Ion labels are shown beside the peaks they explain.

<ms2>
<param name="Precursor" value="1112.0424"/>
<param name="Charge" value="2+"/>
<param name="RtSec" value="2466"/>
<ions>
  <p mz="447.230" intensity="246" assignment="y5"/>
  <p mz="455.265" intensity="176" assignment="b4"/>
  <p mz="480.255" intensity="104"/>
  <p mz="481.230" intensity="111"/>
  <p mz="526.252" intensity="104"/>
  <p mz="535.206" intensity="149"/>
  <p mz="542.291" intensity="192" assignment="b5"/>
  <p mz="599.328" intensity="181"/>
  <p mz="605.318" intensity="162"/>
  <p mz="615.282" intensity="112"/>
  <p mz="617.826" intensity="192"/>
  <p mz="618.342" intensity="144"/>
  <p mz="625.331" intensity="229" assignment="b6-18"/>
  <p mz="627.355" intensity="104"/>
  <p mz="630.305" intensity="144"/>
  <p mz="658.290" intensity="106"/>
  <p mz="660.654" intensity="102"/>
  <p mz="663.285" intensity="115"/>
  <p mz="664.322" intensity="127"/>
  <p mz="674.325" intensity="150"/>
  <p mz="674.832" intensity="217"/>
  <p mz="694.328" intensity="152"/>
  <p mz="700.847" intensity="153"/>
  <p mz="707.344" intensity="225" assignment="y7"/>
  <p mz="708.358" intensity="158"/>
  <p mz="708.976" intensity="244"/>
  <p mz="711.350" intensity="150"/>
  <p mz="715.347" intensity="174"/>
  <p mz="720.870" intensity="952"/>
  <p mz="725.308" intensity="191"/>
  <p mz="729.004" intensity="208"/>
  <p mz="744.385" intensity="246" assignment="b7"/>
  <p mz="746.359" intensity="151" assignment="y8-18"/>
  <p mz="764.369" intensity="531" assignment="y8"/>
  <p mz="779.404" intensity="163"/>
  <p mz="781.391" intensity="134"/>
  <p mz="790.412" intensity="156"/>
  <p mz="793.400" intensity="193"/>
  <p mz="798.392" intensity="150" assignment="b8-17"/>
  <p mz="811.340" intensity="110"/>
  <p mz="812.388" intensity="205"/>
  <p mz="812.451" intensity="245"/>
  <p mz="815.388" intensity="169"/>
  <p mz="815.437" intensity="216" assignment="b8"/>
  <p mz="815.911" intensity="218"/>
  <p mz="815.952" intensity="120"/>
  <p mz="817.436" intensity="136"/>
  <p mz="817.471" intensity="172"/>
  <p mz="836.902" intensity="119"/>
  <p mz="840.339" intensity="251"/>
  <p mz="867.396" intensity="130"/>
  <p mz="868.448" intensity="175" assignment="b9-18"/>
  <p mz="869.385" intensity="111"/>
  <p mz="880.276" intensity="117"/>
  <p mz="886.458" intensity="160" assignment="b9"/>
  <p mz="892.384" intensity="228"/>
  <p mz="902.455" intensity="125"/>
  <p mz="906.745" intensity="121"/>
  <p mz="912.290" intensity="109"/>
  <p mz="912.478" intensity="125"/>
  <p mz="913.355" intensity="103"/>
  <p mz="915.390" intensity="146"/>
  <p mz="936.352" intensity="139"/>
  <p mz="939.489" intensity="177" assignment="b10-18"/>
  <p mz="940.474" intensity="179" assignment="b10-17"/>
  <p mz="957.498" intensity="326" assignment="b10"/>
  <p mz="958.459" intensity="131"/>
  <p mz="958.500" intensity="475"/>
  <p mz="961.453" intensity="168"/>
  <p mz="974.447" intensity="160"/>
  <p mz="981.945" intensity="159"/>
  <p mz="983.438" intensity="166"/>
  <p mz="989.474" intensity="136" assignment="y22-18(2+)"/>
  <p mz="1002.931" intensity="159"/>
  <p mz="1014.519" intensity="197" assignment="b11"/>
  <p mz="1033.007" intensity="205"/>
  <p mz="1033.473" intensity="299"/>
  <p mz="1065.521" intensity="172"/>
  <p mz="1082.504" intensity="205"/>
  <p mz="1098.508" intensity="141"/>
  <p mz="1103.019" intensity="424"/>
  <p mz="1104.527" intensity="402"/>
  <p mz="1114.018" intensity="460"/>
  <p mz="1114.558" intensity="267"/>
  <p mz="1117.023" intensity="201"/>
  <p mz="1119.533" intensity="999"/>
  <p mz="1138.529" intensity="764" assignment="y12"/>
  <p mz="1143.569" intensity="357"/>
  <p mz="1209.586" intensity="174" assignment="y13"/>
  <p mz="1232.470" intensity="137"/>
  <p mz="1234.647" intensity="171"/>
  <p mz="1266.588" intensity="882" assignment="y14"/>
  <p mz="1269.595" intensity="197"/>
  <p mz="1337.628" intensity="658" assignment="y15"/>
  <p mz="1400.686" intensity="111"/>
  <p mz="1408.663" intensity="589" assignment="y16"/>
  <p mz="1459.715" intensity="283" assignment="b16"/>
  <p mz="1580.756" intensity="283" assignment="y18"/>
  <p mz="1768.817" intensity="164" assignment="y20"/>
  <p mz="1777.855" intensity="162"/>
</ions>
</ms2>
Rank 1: NLVQSTTAAAGAGGM[Oxidation]LGPYSGGAR [0.99]
Modified residues: oxidation on M15
Bonds covered: 12 of 23
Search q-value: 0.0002
Residues whose order the peaks leave open: N1-Q4, G13-L16, P18-Y19, S20-R24

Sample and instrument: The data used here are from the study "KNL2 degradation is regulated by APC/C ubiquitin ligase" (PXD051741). In terms of species, the sample is from Arabidopsis thaliana. The sample: extract: IgG bead affinity purification, in-gel tryptic digest. Protease: trypsin. Source instrument: maXis.